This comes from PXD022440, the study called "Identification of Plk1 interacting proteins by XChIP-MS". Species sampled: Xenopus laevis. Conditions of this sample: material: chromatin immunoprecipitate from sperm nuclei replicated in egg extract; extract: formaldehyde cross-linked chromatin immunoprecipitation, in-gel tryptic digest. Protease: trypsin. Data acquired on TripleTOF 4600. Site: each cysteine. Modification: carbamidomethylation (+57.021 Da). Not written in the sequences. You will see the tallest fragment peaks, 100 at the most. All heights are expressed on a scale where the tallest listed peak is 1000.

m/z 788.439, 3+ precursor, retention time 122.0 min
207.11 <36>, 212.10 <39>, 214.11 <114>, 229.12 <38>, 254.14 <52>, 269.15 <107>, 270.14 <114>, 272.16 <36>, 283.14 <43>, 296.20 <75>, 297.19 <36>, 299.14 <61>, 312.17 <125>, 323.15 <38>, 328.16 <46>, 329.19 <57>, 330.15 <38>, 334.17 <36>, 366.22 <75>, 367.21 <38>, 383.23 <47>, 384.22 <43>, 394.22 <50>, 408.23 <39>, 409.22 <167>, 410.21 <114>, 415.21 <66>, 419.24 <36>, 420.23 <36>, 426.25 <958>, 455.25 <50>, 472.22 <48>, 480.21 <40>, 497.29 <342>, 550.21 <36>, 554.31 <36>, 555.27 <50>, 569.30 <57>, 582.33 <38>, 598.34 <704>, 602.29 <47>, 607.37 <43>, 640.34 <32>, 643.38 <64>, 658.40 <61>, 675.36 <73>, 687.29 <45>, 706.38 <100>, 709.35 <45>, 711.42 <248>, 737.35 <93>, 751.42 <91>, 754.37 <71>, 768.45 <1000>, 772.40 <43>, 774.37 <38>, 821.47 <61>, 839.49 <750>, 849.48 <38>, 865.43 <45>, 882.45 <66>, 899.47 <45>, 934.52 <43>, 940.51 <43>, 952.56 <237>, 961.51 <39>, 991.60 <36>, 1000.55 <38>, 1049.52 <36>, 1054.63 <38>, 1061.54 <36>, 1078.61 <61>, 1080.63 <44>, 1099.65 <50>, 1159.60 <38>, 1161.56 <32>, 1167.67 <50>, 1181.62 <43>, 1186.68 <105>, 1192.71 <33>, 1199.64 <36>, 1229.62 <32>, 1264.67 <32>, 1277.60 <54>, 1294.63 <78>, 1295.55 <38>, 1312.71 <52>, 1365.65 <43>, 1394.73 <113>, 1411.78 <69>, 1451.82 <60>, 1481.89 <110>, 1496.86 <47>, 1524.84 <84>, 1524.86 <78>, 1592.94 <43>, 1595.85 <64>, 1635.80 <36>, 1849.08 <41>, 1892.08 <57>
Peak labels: 329.19 = y3+; 426.25 = y4+; 497.29 = y5+; 598.34 = y6+; 711.42 = y7+; 768.45 = y8+; 839.49 = y9+; 952.56 = y10+; 1099.65 = y11+; 1186.68 = y12+; 643.38 = y13++; 1892.08 = y19+; 328.16 = b3+; 472.22 = b5+; 882.45 = b9+; 1264.67 = b13+; 706.38 = b14++; 1524.84 = b15+; 1595.85 = b16+; 312.17 = y3-NH3+; 409.22 = y4-NH3+; 751.42 = y8-NH3+; 821.47 = y9-H2O+; 1592.94 = y16-NH3+; 865.43 = b9-NH3+; 961.51 = b10-H2O+; 1061.54 = b11-NH3+; 1394.73 = b14-NH3+; 212.10 = int. PN; 270.14 = int. TAP; 272.16 = int. GLT; 283.14 = int. PNA; 296.20 = int. PVV; 297.19 = int. AKP; 383.23 = int. PVVS
Sequence: VNNSGPNAKPVVSFIAGLTAPPGR - 99%
Modified residues: none | Elemental formula: C105H171N31O31 | Theoretical neutral mass: 2362.2757 Da | Share of listed intensity explained: 65% | Observed mass: 2362.295 Da